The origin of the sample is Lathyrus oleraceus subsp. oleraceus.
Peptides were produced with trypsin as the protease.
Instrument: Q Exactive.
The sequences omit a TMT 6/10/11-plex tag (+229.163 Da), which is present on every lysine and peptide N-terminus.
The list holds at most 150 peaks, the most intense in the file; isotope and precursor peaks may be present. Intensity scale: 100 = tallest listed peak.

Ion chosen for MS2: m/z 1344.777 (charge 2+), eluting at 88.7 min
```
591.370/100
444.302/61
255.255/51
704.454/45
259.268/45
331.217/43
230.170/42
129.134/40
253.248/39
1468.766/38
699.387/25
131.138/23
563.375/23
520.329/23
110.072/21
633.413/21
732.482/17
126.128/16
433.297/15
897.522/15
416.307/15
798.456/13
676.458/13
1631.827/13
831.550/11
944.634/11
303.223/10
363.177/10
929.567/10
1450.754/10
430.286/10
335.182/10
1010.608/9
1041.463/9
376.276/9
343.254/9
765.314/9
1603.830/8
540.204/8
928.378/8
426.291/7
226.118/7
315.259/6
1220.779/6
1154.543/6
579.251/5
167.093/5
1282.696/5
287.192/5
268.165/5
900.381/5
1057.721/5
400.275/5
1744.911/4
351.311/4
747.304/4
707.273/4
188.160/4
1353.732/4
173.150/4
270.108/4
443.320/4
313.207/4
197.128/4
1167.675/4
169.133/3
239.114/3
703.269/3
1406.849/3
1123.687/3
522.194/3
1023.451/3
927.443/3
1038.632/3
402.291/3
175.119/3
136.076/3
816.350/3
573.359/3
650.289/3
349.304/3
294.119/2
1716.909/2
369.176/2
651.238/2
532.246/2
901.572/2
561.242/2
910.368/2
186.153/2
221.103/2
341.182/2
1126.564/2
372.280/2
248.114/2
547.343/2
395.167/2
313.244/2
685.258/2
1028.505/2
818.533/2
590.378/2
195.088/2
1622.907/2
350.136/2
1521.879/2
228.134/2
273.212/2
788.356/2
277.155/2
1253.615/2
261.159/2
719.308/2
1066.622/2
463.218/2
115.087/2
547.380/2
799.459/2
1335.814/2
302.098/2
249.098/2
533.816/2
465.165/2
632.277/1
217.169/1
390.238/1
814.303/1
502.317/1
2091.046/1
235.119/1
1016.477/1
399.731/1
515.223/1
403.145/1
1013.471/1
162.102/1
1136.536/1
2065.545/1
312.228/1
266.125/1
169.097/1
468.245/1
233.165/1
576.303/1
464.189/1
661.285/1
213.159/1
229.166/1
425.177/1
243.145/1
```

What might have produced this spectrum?
1. TIFLPQHTDADYILVVLSGK (0.99)

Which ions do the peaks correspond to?
376.276 (y1), 433.297 (y2), 520.329 (y3), 633.413 (y4), 732.482 (y5), 831.550 (y6), 944.634 (y7), 1057.721 (y8), 1220.779 (y9), 1335.814 (y10), 1406.849 (y11), 1521.879 (y12), 1622.907 (y13), 331.217 (b1), 444.302 (b2), 591.370 (b3), 704.454 (b4), 929.567 (b6), 1066.622 (b7), 1167.675 (b8), 1282.696 (b9), 1353.732 (b10), 1468.766 (b11), 1631.827 (b12), 1744.911 (b13), 502.317 (y3-H2O), 426.291 (b2-H2O), 573.359 (b3-H2O), 1450.754 (b11-H2O), 303.223 (a1), 416.307 (a2), 563.375 (a3), 676.458 (a4), 901.572 (a6), 1038.632 (a7), 1603.830 (a12), 1716.909 (a13), 213.159 (internal LV), 221.103 (internal HT-H2O), 226.118 (internal PQ), 233.165 (internal IF-CO), 239.114 (internal HT), 261.159 (internal IF), 266.125 (internal QH), 277.155 (internal YI), 302.098 (internal DAD), 312.228 (internal LVV), 350.136 (internal ADY), 363.177 (internal PQH), 390.238 (internal YIL), 403.145 (internal TDAD), 425.177 (internal HTDA), 463.218 (internal ADYI), 579.251 (internal PQHTD), 650.289 (internal PQHTDA), 110.072 (Imm-H), 136.076 (Imm-Y), 230.170 (tag ion), 126.128 (reporter), 129.134 (reporter), 131.138 (reporter)

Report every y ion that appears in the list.
y1, y2, y3, y4, y5, y6, y7, y8, y9, y10, y11, y12 and y13.

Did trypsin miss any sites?
No.

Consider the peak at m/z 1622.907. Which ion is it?
The ion observed at m/z 1622.907 is y13. It represents the last 13 residues (TDADYILVVLSGK), charge 1+.